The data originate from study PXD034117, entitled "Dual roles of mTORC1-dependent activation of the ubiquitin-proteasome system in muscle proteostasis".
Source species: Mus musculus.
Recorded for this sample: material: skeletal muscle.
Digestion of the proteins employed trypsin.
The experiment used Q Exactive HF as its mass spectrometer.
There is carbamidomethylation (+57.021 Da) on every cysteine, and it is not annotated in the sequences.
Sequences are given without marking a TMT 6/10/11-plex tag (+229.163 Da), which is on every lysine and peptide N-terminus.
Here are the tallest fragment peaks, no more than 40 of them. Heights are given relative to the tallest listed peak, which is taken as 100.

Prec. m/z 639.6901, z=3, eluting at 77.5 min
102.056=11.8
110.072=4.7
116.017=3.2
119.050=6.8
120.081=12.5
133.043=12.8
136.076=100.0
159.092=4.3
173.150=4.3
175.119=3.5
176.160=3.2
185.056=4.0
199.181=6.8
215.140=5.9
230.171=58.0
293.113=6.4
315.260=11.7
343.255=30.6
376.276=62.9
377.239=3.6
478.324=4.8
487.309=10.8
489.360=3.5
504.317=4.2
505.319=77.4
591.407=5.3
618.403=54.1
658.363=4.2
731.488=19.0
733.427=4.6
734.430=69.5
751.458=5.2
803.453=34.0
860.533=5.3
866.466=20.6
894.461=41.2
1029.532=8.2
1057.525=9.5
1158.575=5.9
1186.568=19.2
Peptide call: IYIDCYEIIEK - firm, 99%
Mods: only the fixed ones
Monoisotopic mass: 1916.0371 Da
Share of listed intensity explained: 84%
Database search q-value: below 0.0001
Protein match: Collagen alpha-1(XII) chain (Col12a1, Q60847)
Species: Mus musculus
Observed mass: 1916.048 Da
Order taken from the database: Y2-D4
Fragment annotation: 102.06: immonium E, 133.04: immonium C(cam), 136.08: immonium Y, 230.17: intact tag, 293.11: YE internal, 315.26: a1, 343.26: b1, 376.28: y1, 478.32: a2, 487.31: y2-H2O, 505.32: y2, 591.41: a3, 618.40: y3, 731.49: y4, 734.43: b4, 860.53: y5, 866.47: a5, 894.46: b5, 1029.53: a6, 1057.53: b6, 1158.58: a7, 1186.57: b7